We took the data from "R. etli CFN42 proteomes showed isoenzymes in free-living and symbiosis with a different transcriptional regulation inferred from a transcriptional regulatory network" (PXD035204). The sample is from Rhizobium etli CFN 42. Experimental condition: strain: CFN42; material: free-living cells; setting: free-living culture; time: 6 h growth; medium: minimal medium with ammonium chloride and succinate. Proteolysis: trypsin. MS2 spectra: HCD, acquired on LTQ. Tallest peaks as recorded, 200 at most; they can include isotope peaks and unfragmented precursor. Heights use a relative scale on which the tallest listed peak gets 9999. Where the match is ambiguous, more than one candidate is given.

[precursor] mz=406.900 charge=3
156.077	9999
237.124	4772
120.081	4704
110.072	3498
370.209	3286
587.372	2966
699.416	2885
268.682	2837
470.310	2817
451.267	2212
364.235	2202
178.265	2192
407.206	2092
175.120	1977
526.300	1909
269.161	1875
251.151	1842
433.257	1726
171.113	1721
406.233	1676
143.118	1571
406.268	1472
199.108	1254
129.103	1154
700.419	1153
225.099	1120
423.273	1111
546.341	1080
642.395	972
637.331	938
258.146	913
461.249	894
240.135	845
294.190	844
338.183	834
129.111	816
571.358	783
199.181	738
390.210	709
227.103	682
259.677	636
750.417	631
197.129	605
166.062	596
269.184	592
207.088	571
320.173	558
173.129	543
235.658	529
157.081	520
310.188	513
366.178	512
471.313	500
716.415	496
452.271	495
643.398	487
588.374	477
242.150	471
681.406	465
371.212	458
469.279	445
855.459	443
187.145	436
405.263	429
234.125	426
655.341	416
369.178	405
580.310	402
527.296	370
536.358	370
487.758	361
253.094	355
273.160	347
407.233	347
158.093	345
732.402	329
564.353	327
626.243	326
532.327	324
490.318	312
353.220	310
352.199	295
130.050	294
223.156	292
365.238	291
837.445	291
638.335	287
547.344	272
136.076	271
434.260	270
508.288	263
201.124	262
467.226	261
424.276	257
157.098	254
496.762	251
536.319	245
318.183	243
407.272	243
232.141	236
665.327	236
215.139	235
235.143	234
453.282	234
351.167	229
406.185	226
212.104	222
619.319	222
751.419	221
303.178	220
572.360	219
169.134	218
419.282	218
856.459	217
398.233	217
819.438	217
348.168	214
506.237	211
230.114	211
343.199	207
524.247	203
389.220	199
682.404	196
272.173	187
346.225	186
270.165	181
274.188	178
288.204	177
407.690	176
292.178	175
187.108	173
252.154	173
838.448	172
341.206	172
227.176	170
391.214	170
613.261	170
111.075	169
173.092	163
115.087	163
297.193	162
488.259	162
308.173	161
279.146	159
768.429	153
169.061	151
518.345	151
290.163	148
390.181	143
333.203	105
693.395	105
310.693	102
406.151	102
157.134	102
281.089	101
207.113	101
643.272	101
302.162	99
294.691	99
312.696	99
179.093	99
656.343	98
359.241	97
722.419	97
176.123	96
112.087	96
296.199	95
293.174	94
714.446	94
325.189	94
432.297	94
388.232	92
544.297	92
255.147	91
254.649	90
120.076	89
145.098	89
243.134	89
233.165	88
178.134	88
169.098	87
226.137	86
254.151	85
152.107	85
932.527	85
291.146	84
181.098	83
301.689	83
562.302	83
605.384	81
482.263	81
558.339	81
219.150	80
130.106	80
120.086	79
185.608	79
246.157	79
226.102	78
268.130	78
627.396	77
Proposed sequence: LIHSIEGVTLH
Probability: 99%
Next best: none
Mods: none; Monoisotopic mass: 1217.6768 Da; Intensity explained: 39%; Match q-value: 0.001; Protein match: 4-hydroxy-tetrahydrodipicolinate reductase (dapB, Q2KDU1); Observed mass: 1217.678 Da; Termini: one end was not made by the enzyme
Marked peaks: 156.077 y1, 269.161 y2, 370.209 y3, 185.608 y3²⁺, 469.279 y4, 235.143 y4²⁺, 526.300 y5, 655.341 y6, 768.429 y7, 855.459 y8, 496.762 y9²⁺, 227.176 b2, 364.235 b3, 451.267 b4, 226.137 b4²⁺, 564.353 b5, 693.395 b6, 750.417 b7, 251.151 y2-H2O, 352.199 y3-H2O, 508.288 y5-H2O, 254.649 y5-H2O²⁺, 637.331 y6-H2O, 837.445 y8-H2O, 487.758 y9-H2O²⁺, 544.297 y10-H2O²⁺, 346.225 b3-H2O, 433.257 b4-H2O, 546.341 b5-H2O, 732.402 b7-H2O, 932.527 b9-H2O, 199.181 a2, 423.273 a4, 536.358 a5, 722.419 a7, 240.135 GVT-H2O internal, 258.146 GVT internal, 320.173 IHS-H2O internal, 338.183 IHS internal, 467.226 HSIE internal, 110.072 immonium H, 111.075 immonium H M+1, 157.081 y1 M+1, 252.154 y2-H2O M+1, 270.165 y2 M+1, 365.238 b3 M+1, 371.212 y3 M+1, 424.276 a4 M+1, 434.260 b4-H2O M+1, 452.271 b4 M+1, 488.259 y9-H2O²⁺ M+1, 547.344 b5-H2O M+1, 638.335 y6-H2O M+1, 656.343 y6 M+1, 751.419 b7 M+1, 838.448 y8-H2O M+1, 856.459 y8 M+1